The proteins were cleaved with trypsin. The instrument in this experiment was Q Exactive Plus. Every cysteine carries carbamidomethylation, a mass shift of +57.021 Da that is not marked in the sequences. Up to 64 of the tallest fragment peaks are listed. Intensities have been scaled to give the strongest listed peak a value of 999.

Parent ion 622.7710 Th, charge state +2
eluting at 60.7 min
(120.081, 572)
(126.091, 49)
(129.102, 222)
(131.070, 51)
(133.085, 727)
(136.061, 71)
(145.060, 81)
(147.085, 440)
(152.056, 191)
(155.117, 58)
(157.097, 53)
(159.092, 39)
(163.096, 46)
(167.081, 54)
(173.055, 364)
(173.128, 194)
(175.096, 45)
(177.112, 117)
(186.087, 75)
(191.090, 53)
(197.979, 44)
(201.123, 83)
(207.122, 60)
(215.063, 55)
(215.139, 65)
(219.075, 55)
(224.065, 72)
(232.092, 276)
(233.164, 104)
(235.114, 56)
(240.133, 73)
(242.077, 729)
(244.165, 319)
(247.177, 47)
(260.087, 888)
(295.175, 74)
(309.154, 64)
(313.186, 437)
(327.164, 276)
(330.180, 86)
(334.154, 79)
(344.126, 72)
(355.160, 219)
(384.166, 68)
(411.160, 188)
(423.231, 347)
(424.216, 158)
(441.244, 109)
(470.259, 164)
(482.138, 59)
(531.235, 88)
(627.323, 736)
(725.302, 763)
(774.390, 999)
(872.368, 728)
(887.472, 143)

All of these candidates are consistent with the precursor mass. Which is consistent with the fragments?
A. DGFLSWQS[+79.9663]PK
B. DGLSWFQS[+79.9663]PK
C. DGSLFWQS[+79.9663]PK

Answer: C, DGSLFWQS[+79.9663]PK. The b and y ion matches total 4 for A, 4 for B and 6 for C.

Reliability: 99%
Peaks accounted for:
| m/z | ion |
|---|---|
| 244.165 | y2 |
| 411.160 | y3 |
| 725.302 | y5 |
| 872.368 | y6 |
| 173.055 | b2 |
| 260.087 | b3 |
| 129.102 | y1-H2O |
| 313.186 | y3-H3PO4 |
| 441.244 | y4-H3PO4 |
| 627.323 | y5-H3PO4 |
| 774.390 | y6-H3PO4 |
| 887.472 | y7-H3PO4 |
| 242.077 | b3-H2O |
| 355.160 | b4-H2O |
| 145.060 | a2 |
| 232.092 | a3 |
| 173.128 | internal-SL-CO |
| 201.123 | internal-SL |
| 334.154 | internal-FW |
| 120.081 | imm F |
| 159.092 | imm W |